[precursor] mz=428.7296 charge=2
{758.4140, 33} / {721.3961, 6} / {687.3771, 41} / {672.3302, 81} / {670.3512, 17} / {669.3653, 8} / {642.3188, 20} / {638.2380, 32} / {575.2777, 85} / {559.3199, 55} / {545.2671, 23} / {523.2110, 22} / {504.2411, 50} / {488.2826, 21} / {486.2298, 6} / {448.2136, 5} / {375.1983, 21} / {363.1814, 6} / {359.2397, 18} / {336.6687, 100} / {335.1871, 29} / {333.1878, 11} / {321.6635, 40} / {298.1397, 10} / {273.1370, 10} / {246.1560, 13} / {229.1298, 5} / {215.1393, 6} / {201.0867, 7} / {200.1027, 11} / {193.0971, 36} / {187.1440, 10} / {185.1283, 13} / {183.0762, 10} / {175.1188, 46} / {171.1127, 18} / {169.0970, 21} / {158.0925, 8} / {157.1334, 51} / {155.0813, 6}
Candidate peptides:
1) AIPAEAER - 98%
Modifications: none
Formula: C36H61N11O13
Intensity explained: 50%
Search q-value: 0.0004
Order taken from the database: A1-I2, A6-E7
Ion assignments:
  157.1334 a2+
  158.0925 y1-NH3+
  169.0970 int PA
  175.1188 y1+
  183.0762 int AE-H2O
  185.1283 b2+
  201.0867 int AE
  298.1397 int PAE
  336.6687 y6++
  375.1983 y3+
  486.2298 y4-H2O+
  504.2411 y4+
  575.2777 y5+
  672.3302 y6+
Probably mixed in: VAQAELAR, charge 2, m/z 429.25; its peaks: b2+ 171.1127, y2+ 246.1560, y3+ 359.2397, y4+ 488.2826, y5+ 559.3199, y6+ 687.3771, y7+ 758.4140

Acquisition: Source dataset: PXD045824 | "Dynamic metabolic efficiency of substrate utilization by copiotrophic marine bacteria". Organisms in this study: Alteromonas macleodii and Ruegeria pomeroyi DSS-3. The peptides result from digestion with trypsin. What were the spectra measured on? Orbitrap Fusion.